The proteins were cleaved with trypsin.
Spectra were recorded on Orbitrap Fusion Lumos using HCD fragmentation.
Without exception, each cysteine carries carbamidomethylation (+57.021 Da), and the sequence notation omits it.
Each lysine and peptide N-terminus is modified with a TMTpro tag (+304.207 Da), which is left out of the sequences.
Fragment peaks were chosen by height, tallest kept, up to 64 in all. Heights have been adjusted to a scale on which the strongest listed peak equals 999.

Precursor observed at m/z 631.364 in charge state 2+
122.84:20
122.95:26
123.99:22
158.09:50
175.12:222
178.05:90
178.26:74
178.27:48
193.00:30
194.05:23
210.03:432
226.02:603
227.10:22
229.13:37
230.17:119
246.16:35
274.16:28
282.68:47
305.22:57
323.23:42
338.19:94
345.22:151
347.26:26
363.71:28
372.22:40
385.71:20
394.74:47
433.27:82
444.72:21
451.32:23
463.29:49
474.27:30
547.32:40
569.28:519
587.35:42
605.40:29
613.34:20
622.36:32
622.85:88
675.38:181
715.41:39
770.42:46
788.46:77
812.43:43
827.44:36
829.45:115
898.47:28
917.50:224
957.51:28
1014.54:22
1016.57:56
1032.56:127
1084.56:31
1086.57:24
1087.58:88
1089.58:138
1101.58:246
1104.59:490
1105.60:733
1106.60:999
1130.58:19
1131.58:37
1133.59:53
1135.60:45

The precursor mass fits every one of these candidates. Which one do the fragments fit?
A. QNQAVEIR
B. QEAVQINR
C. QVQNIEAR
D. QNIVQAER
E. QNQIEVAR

(E)

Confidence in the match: 0.99
Assigned peaks: 158.09 -> y1-NH3; 175.12 -> y1; 229.13 -> y2-NH3; 246.16 -> y2; 305.22 -> whole tag; 345.22 -> y3; 433.27 -> b1; 474.27 -> y4; 547.32 -> b2; 587.35 -> y5; 622.36 -> parent-H2O^2; 622.85 -> parent-NH3^2; 675.38 -> b3; 715.41 -> y6; 788.46 -> b4; 812.43 -> y7-NH3; 829.45 -> y7; 917.50 -> b5; 1016.57 -> b6